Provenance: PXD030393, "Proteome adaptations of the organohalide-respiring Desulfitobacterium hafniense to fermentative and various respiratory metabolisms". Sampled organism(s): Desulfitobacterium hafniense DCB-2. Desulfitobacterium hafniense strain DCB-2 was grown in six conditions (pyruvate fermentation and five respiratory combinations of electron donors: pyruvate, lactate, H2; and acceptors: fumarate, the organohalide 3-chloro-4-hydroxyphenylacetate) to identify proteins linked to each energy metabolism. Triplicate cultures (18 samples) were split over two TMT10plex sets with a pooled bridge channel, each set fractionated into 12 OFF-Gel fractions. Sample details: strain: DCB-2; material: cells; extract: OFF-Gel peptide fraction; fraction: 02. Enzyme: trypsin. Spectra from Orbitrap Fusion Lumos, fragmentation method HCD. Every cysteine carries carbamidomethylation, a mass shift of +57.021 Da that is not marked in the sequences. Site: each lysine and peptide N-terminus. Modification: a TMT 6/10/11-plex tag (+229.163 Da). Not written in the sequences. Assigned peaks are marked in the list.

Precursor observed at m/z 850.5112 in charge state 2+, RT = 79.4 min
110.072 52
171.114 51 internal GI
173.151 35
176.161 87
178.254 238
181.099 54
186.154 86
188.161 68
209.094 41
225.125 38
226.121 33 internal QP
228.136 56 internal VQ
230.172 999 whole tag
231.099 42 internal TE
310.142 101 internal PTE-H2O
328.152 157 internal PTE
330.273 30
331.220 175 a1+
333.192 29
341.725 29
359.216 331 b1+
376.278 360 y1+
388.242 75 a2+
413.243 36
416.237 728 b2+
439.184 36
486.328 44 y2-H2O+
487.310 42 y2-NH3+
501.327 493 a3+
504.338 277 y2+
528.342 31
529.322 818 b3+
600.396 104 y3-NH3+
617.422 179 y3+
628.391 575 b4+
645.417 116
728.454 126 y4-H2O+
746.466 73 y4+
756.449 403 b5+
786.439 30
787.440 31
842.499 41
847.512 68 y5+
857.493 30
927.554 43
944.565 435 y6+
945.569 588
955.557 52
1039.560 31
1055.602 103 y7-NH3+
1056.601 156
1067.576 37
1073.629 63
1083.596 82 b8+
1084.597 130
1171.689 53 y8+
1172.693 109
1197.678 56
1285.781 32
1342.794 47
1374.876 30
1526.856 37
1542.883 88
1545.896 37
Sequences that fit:
#1 EGIVQPTEIQK: confident, 99%
Modified residues: only the fixed ones
Molecular formula: C70[13C]8H132N16[15N]2O23
Theoretical neutral mass: 1698.9922 Da
Matched intensity: 72%
Bond coverage: 10 of 10
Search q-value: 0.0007
Protein: DEAD/DEAH box helicase domain protein (Dhaf_2927, B8FYM7)
Residues: 26-36
Precursor neutral mass: 1699.008 Da
Order taken from the database: none